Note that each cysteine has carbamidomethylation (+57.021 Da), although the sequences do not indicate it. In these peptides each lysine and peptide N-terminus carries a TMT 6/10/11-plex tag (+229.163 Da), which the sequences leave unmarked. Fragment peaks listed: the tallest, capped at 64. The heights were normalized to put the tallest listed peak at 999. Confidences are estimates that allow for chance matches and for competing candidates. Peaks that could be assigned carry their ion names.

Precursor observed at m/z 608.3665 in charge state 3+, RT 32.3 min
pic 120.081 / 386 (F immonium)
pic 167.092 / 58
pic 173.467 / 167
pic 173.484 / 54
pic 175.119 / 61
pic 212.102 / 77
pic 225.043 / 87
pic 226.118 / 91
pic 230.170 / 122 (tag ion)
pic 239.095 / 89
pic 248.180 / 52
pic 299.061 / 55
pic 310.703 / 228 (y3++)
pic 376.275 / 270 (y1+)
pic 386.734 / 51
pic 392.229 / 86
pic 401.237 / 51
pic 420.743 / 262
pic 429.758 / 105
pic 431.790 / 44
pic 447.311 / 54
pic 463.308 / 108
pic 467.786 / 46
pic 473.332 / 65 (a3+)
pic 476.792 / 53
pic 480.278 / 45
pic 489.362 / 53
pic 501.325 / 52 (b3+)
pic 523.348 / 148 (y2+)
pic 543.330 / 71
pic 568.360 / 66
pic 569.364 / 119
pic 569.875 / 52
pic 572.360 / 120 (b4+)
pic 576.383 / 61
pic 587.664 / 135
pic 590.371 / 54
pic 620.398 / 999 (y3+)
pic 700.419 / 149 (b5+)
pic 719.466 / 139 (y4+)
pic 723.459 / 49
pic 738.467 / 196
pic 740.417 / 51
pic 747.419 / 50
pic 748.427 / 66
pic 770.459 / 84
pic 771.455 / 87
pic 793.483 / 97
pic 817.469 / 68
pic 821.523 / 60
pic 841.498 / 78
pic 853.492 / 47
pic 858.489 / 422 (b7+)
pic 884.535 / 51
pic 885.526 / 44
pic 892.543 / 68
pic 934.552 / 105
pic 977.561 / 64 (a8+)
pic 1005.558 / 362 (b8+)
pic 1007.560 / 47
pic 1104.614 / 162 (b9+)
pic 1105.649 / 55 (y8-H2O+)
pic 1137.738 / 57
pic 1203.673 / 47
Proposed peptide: TIGAQTGFVVPFK - 0.99
Mods: only the fixed ones | Formula: C81[13C]8H141N17[15N]2O21 | Calculated monoisotopic mass: 1822.0759 Da | Explained intensity: 51% | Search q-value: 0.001 | Protein match: Pherophorin domain-containing protein (CHLRE_03g204129v5, A0A2K3DZP4) | Neutral mass: 1822.078 Da

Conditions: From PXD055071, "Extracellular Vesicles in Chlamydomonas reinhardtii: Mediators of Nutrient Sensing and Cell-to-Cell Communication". The sample derives from Chlamydomonas reinhardtii. Cells grown in TAP or nitrogen-free TAP under continuous light at 25 °C; extracellular vesicles isolated from culture medium and proteins analysed by LC-MS/MS on an Orbitrap Fusion. Recorded for this sample: material: extracellular vesicles from culture medium. Digestion enzyme: trypsin. Instrument used: Orbitrap Fusion. Fragmentation used: HCD.